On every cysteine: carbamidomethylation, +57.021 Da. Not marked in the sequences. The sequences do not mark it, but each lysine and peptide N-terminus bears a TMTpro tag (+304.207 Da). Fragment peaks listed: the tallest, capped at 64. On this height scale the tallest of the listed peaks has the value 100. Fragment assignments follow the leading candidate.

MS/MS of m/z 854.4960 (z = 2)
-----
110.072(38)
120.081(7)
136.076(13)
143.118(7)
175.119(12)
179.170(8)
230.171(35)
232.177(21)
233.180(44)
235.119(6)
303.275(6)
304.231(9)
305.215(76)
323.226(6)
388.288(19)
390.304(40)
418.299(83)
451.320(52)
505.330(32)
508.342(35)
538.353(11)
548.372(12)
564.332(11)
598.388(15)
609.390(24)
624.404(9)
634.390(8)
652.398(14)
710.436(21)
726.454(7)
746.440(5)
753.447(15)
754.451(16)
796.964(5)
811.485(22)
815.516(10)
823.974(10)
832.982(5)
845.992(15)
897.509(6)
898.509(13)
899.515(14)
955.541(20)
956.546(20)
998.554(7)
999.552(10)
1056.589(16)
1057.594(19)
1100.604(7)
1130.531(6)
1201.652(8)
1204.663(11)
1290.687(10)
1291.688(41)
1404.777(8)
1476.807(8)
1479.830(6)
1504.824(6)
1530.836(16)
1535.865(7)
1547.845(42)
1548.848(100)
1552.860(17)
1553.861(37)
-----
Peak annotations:
- y1 +K, 451.320
- y2 +G, 508.342
- y3 +T, 609.390
- y4 +T, 710.436
- y5 +T, 811.485
- y6 +S, 898.509
- y7 +G, 955.541
- y8 +T, 1056.589
- y10 +SF, 1290.687
- b1 +I, 418.299
- b2 +S, 505.330
- b3 +F, 652.398
- b4 +T, 753.447
- b6 +GS, 897.509
- b7 +T, 998.554
- b3-18, 634.390
- a1, 390.304
- a3, 624.404
- immonium F, 120.081
- whole tag, 305.215
- y6 M+1, 899.515
- y7 M+1, 956.546
- y8 M+1, 1057.594
Best candidate: ISFTGSTTTGK
Est. probability: 0.99
Modified residues: only the fixed ones
Elemental formula: C63[13C]14H128N14[15N]4O24
Monoisotopic mass: 1706.9700 Da
Precursor mass error: +4.4 ppm
Source protein: Succinate-semialdehyde dehydrogenase, mitochondrial (ALDH5A1, P51649)
Location: 280-290
Organism: Homo sapiens
Order not shown by the fragments: none

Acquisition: Species: Homo sapiens. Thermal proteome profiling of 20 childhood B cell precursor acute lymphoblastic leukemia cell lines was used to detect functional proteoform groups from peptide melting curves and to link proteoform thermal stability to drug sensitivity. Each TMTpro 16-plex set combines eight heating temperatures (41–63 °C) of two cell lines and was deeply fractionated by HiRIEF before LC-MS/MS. Sample conditions: material: cells; health: childhood B cell precursor acute lymphoblastic leukemia; extract: soluble protein after heat treatment; fraction: 55. The peptides result from digestion with trypsin. Instrument: Q Exactive HF (fragmentation by HCD).